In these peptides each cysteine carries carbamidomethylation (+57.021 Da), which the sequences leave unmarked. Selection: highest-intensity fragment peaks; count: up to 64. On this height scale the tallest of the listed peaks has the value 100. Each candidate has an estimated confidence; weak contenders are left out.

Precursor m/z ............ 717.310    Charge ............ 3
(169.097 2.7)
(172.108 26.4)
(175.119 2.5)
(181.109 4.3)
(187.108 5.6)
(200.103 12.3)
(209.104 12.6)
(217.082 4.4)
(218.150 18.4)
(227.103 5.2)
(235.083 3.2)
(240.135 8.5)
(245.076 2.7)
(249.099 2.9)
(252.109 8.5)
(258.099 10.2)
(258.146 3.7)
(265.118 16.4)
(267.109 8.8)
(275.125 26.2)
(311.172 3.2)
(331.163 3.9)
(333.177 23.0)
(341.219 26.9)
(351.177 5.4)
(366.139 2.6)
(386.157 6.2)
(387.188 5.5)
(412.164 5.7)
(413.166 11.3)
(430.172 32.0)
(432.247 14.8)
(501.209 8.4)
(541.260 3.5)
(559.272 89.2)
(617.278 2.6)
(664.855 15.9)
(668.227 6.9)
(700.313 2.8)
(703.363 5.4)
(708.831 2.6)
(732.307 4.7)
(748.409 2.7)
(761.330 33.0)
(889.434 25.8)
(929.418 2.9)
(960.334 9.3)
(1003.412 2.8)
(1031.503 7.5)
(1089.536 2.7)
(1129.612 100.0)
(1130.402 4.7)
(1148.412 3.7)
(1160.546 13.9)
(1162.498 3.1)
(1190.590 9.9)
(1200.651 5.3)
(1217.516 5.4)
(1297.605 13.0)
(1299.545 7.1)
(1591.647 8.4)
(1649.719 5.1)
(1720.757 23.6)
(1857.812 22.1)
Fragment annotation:
333.18 → y3
559.27 → y5
761.33 → y7
889.43 → y8
1089.54 → y10
1190.59 → y11
1649.72 → y15
1720.76 → y16
1857.81 → y17
929.42 → y17++
430.17 → b3
501.21 → b4
960.33 → b8
1148.41 → b10
1591.65 → b14
258.15 → y2-H2O
541.26 → y5-H2O
412.16 → b3-H2O
1130.40 → b10-H2O
265.12 → a2
181.11 → internal HA-CO
209.10 → internal HA
217.08 → internal DT
227.10 → internal PE
249.10 → internal EH-H2O
267.11 → internal EH
331.16 → internal KSD
413.17 → internal PEGE
Best match: YEHANDDDTSLKSDPEGEK
How sure: confident
Theoretical neutral mass: 2148.9084 Da | Share of listed intensity explained: 50% | Species: Mus musculus | Precursor neutral mass: 2148.908 Da

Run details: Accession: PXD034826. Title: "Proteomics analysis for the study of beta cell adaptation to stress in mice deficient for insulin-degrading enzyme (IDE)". The sample was taken from Mus musculus. Conditions of this sample: strain: NOD; material: pancreatic islets. Digestion: trypsin. The mass spectrometer was timsTOF. Processing: isotope clusters collapsed and converted to charge 1; other peaks left as measured.